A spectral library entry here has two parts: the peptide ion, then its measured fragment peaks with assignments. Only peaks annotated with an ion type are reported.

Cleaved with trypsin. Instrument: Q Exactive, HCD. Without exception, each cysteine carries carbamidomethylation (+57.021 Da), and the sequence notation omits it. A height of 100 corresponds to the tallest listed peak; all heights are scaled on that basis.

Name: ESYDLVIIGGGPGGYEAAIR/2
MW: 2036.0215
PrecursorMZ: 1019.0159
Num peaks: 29
136.076 53 imm(Y)
175.119 31 y1
201.123 17 int. DL-CO
213.160 17 int. LV
217.081 9 b2
229.117 38 int. DL
279.097 15 int. YD
288.203 9 y2
328.187 19 int. DLV
359.241 10 y3
362.133 16 b3-H2O
366.129 22 int. SYD
392.180 15 int. YDL
430.277 18 y4
477.161 36 b4-H2O
479.212 15 int. SYDL
495.171 16 b4
590.243 30 b5-H2O
608.252 22 b5
689.313 21 b6-H2O
707.326 29 b6
820.404 10 b7
933.475 24 b8
990.489 18 y10
1047.523 33 b10
1104.543 100 b11
1217.624 52 y13
1330.705 33 y14
1429.756 9 y15
Confidence: high, 99%

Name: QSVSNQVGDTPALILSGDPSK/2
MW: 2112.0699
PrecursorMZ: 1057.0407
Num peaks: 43
101.071 18 a1
129.102 11 y1-H2O
130.086 8 y1-NH3
147.112 12 y1
169.097 17 int. PA
184.071 8 int. SN-H2O
185.091 9 int. PS
187.107 10 int. SV
188.102 10 a2
198.086 28 b2-H2O
202.081 18 int. SN
216.097 26 b2
228.133 7 int. QV
234.144 11 y2
243.108 16 int. NQ
252.133 13 int. TPA-H2O
270.143 10 int. TPA
282.180 15 int. PAL
297.154 35 b3-H2O
313.187 9 y3-H2O
315.164 30 b3
330.139 27 int. SNQ
331.196 100 y3
342.175 8 int. NQV
384.186 12 b4-H2O
385.172 13 b4-NH3
402.196 8 b4
429.206 14 int. VSNQ
446.223 7 y4
498.227 14 b5-H2O
499.214 19 b5-NH3
503.247 16 y5
516.239 14 b5
590.276 46 y6
627.270 46 b6-NH3
703.358 39 y7
726.337 17 b7-NH3
816.450 15 y8
1048.026 8 parent-H2O(2+)
1048.530 17 parent-NH3(2+)
1097.617 32 y11
1198.661 16 y12
1370.714 33 y14
Confidence: high, 99%

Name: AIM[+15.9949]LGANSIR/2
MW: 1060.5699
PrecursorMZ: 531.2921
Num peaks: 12
157.133 84 a2
175.118 26 y1
185.128 40 b2
233.131 43 int. IM[+15.9949]-CO
261.126 22 int. IM[+15.9949]
332.163 35 b3
430.719 5 y8-NH3(2+)
560.311 19 y5
617.333 100 y6
730.415 63 y7
813.454 46 y8-CH4SO
877.446 17 y8
Confidence: high, 99%